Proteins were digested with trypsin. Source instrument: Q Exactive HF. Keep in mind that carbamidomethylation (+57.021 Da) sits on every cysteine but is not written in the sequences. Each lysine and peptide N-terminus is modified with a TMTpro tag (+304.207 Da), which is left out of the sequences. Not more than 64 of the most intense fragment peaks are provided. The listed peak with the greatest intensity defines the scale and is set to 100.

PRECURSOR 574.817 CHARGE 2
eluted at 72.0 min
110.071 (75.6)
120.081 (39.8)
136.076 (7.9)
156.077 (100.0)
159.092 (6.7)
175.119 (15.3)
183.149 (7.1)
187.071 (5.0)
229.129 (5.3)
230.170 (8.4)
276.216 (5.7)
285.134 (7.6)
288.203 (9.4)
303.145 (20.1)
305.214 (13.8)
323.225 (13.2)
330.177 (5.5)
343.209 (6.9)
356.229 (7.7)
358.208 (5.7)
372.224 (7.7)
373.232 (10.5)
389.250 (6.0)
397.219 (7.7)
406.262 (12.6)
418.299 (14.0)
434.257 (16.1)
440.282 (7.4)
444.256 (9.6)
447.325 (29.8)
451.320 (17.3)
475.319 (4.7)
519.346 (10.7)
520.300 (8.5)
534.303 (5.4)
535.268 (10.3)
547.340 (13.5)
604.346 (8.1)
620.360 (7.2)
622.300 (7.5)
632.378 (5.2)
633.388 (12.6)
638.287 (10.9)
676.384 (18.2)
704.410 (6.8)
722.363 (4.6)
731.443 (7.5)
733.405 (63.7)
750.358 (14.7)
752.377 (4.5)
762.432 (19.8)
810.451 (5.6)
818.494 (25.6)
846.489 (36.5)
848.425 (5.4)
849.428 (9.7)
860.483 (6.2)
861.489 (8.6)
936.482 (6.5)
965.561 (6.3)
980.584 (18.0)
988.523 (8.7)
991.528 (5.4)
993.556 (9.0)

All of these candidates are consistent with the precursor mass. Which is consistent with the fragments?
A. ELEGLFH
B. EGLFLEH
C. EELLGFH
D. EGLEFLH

Answer: A, ELEGLFH.

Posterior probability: 98%
Fragment assignments:
y1: 156.077
immonium H: 110.071
b4: 733.405
immonium F: 120.081
b5: 846.489
a5: 818.494
y2: 303.145
b3: 676.384
b1: 434.257
intact tag: 305.214
b2: 547.340
a1: 406.262
a2: 519.346
b6: 993.556
y2-18: 285.134
a6: 965.561
internal-EG: 187.071